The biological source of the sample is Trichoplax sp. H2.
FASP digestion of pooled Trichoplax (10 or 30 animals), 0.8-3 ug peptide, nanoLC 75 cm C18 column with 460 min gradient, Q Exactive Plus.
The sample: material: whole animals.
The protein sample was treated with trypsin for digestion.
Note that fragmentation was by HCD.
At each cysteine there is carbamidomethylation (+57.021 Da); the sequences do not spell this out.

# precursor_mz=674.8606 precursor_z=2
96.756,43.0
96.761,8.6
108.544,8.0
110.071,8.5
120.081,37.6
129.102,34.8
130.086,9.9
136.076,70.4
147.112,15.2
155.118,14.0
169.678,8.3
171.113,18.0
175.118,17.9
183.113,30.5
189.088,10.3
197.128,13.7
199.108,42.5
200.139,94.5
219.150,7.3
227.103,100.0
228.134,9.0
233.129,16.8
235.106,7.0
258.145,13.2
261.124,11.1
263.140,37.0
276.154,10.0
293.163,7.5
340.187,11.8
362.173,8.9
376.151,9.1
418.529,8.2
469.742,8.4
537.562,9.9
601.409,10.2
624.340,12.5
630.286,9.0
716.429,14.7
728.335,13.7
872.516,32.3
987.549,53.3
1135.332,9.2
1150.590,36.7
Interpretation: TPYDGVDLVTIR
Probability: 0.99
PTMs: none; Theoretical neutral mass: 1347.7034 Da; Mass error: +2.4 ppm; Bond coverage: 7 of 11; Source protein: Isocitrate dehydrogenase [NAD] subunit, mitochondrial (TRIADDRAFT_54615, B3RSJ1); Location: 152-163; Measured neutral mass: 1347.707 Da; Stretches of unproven order: G5-V6, L8-I11
Peak identities: imm(Y) at 136.08, a2 at 171.11, y1 at 175.12, b2 at 199.11, b3 at 362.17, int(PYD) at 376.15, y5 at 601.41, y11++ at 624.34, y6 at 716.43, y8 at 872.52, y9 at 987.55, y10 at 1150.59